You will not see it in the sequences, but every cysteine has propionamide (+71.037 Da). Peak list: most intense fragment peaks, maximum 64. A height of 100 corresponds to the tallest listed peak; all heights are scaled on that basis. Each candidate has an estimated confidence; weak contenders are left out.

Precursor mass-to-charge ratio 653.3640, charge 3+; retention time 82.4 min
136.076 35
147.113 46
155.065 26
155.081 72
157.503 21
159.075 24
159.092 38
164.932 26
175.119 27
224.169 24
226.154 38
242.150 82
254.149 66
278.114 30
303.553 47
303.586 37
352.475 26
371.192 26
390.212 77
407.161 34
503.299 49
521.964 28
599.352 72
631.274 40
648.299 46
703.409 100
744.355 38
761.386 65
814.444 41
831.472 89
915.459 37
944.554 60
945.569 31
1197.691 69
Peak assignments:
703.409  y6
831.472  y7
242.150  b2
390.212  y3
599.352  y11(2+)
155.081  internal PG
1197.691  y11
254.149  internal PGV
761.386  b6
944.554  y8
503.299  y4
648.299  b5
147.113  y1
814.444  y7-17
631.274  b5-17
744.355  b6-17
159.092  imm(W)
915.459  b8
136.076  imm(Y)
278.114  internal YN
371.192  b3
Best match: LQEYNIPGVIQSIIGWK
Probability correct: 0.99
Not ruled out: none close
Molecular formula: C92H144N22O25; Theoretical neutral mass: 1957.0673 Da; Cleavages seen: 11 of 16; Protein: Phosphatidate cytidylyltransferase 2 (CDS2, A0JNC1); Residues: 312-328; Protein's organism: Bos taurus; Residues the ladder does not order: L1-Q2, Y4-N5, P7-G8, S12-I13, G15-W16

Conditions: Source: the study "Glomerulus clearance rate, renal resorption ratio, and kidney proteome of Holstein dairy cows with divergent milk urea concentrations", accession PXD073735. This sample is of Bos taurus origin. Experimental condition: strain: German Holstein; material: kidney cortex and medulla; medium: total mixed ration, 15% crude protein. The proteins underwent trypsin digestion. The instrument was Q Exactive HF.